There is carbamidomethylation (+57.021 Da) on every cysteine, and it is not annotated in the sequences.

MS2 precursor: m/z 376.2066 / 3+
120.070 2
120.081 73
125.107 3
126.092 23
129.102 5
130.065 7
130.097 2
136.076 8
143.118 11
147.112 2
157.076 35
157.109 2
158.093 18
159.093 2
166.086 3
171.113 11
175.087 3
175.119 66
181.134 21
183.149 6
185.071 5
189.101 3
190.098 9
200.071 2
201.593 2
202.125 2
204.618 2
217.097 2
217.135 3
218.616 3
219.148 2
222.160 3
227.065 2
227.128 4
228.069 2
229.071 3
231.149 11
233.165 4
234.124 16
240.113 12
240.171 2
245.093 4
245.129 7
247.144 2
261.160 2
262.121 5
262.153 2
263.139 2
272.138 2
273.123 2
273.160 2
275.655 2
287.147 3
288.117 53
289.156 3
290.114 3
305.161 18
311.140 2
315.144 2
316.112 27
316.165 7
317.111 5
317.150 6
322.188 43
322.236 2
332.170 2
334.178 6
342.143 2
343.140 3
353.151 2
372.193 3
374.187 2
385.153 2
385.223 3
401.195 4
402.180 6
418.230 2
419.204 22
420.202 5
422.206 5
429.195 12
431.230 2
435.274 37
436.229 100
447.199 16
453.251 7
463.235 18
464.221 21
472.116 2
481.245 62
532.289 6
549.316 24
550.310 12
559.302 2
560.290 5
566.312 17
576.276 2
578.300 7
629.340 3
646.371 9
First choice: (ac)-KYFPLNFR [strong]
Elemental formula: C56H79N13O12 | Calculated monoisotopic mass: 1125.5971 Da | Mass error: +0.8 ppm | Matched intensity: 57% | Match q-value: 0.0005 | Stretches of unproven order: none
Explained peaks: [(436.23, "y3"), (120.08, "Imm-F"), (175.12, "y1"), (481.25, "b3"), (322.19, "y2"), (549.32, "y4"), (419.20, "y3-NH3"), (464.22, "b3-NH3"), (158.09, "y1-NH3"), (305.16, "y2-NH3"), (463.24, "b3-H2O"), (234.12, "int NF-CO"), (171.11, "b1"), (143.12, "a1"), (646.37, "y5"), (136.08, "Imm-Y"), (316.17, "b2-H2O"), (245.13, "int FP"), (453.25, "a3"), (578.30, "b4"), (334.18, "b2"), (317.15, "b2-NH3"), (532.29, "y4-NH3"), (560.29, "b4-H2O"), (262.12, "int NF"), (218.62, "y3²⁺"), (217.14, "int FP-CO"), (629.34, "y5-NH3"), (311.14, "int YF"), (157.11, "y1-H2O")]

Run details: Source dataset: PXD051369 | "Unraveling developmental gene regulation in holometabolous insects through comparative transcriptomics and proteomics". In terms of species, the sample is from Bombyx mori. Sample conditions: material: whole animal; time: egg, freshly laid (white); stage: egg. The protein sample was treated with trypsin for digestion. Recorded with HCD fragmentation (instrument: Orbitrap Exploris 480).